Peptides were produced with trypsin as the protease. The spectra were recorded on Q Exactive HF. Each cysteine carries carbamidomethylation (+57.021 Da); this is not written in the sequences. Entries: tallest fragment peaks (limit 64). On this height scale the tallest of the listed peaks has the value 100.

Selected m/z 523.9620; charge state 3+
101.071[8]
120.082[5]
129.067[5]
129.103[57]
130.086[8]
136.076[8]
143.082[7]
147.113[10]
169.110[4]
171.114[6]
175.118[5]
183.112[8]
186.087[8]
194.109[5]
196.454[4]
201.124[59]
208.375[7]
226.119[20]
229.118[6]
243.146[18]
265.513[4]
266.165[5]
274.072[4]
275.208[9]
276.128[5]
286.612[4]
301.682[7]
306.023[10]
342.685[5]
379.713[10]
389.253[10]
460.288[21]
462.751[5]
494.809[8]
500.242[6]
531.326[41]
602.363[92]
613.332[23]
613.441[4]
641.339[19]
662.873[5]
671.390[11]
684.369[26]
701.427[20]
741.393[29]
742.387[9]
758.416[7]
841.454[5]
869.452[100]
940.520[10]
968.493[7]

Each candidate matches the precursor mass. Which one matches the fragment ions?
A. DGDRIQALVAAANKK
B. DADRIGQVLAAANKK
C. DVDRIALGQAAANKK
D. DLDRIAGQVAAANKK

D, DLDRIAGQVAAANKK. b and y ions matched: 10 for A, 8 for B, 8 for C and 17 for D.

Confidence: very high
Peak labels:
101.071	imm(Q)
129.067	int(AG)
129.103	y1-H2O+
130.086	y1-NH3+
143.082	int(AA)
147.113	y1+
171.114	int(VA)
186.087	int(GQ)
201.124	a2+
229.118	b2+
243.146	int(NK)
266.165	y5++
275.208	y2+
301.682	y6++
342.685	b6++
389.253	y3+
460.288	y4+
500.242	b4+
531.326	y5+
602.363	y6+
613.332	b5+
662.873	y13-NH3++
671.390	y13++
684.369	b6+
701.427	y7+
741.393	b7+
841.454	a8+
869.452	b8+
940.520	y10-NH3+